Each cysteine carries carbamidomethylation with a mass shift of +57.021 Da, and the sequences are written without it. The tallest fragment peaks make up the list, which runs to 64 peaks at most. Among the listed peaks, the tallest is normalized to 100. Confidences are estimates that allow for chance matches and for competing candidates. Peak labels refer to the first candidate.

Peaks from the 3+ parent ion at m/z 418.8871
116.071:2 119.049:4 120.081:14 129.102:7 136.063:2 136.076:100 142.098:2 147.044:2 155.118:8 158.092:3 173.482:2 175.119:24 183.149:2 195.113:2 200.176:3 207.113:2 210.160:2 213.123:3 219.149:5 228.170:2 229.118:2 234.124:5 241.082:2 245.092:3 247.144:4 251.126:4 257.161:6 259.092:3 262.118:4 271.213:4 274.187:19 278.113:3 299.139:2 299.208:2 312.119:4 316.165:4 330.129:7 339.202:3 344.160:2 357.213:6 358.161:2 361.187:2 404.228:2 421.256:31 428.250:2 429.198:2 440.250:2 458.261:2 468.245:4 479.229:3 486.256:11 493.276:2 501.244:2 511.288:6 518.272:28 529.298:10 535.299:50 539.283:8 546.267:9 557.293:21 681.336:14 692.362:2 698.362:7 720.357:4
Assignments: 175.119 [y(1)], 274.187 [y(2)], 421.256 [y(3)], 535.299 [y(4)], 698.362 [y(5)], 228.170 [b(2)], 357.213 [b(3)], 486.256 [b(4)], 557.293 [b(5)], 720.357 [b(6)], 158.092 [y(1)-NH3], 257.161 [y(2)-NH3], 404.228 [y(3)-NH3], 518.272 [y(4)-NH3], 681.336 [y(5)-NH3], 210.160 [b(2)-H2O], 339.202 [b(3)-H2O], 468.245 [b(4)-H2O], 539.283 [b(5)-H2O], 200.176 [a(2)], 458.261 [a(4)], 529.298 [a(5)], 692.362 [a(6)], 219.149 [internal FV-CO], 229.118 [internal VE], 234.124 [internal NF-CO], 241.082 [internal EE-H2O], 247.144 [internal FV], 259.092 [internal EE], 262.118 [internal NF], 278.113 [internal YN], 312.119 [internal EEA-H2O], 330.129 [internal EEA], 358.161 [internal VEE], 361.187 [internal NFV], 429.198 [internal VEEA], 120.081 [imm. F], 136.076 [imm. Y]
Hits:
1. KVEEAYNFVR 99%
Elemental formula: C57H87N15O17
Precursor mass error: -0.8 ppm
Explained intensity: 84%
Bonds covered: 8 of 9
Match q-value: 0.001
Organism: Alicyclobacillus acidoterrestris
Measured neutral mass: 1253.639 Da
Order taken from the database: K1-V2

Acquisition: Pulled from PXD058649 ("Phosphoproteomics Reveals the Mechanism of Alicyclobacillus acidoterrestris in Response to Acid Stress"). The sample was sourced from Alicyclobacillus acidoterrestris. The study asks how the juice-spoilage bacterium Alicyclobacillus acidoterrestris responds to acid stress at the level of protein phosphorylation. Log-phase cells were moved into medium at pH 2.0, 2.5, 3.0 or 4.0 (control) for 20 or 60 minutes and analysed by quantitative phosphoproteomics. Cleavage enzyme: trypsin. The measurements used Q Exactive HF as the mass spectrometer and HCD for fragmentation.